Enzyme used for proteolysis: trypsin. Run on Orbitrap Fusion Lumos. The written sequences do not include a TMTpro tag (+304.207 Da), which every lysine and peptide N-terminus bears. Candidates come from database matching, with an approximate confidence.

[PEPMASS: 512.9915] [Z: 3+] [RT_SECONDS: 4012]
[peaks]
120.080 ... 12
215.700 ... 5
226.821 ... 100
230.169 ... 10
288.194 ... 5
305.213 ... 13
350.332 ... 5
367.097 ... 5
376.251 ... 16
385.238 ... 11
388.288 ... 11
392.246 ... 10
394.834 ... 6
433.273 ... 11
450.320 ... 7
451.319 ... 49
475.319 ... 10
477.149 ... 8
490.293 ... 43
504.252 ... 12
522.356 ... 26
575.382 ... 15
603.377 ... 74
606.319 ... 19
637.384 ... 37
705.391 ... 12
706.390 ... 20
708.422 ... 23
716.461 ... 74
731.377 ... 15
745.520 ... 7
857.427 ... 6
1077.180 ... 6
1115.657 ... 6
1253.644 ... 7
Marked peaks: y1 = 451.319, y2 = 522.356, y3 = 637.384, y4 = 708.422, b1 = 433.273, b2 = 490.293, b3 = 603.377, b4 = 716.461, a3 = 575.382, intact tag = 305.213
Best match: QGILLADAK
Confidence: 99%
Modified residues: only the fixed ones; Elemental formula: C57[13C]14H123N13[15N]4O19; Precursor error: -0.4 ppm